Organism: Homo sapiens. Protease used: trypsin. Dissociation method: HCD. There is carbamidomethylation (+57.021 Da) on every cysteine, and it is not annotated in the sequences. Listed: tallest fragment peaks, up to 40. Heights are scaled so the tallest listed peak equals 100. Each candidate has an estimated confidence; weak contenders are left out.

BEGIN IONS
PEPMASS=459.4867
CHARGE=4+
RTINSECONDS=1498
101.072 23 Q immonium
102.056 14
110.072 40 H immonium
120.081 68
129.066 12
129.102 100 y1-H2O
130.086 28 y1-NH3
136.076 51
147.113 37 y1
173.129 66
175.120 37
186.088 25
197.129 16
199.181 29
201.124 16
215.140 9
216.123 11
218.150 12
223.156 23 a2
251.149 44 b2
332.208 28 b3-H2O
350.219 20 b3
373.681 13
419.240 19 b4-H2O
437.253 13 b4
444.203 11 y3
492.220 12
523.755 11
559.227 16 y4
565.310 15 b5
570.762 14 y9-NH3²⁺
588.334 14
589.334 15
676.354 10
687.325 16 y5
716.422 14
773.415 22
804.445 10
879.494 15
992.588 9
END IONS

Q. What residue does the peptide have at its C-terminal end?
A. The residue is lysine (K).

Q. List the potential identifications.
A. HLVSQLQNDLKDCHK
Chance of being right: 99%

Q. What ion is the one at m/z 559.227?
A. The identity of the m/z 559.227 peak is y4: the last 4 residues (DCHK), charge 1+.

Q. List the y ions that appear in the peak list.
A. y1, y3, y4 and y5.

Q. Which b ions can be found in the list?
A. b2, b3, b4 and b5.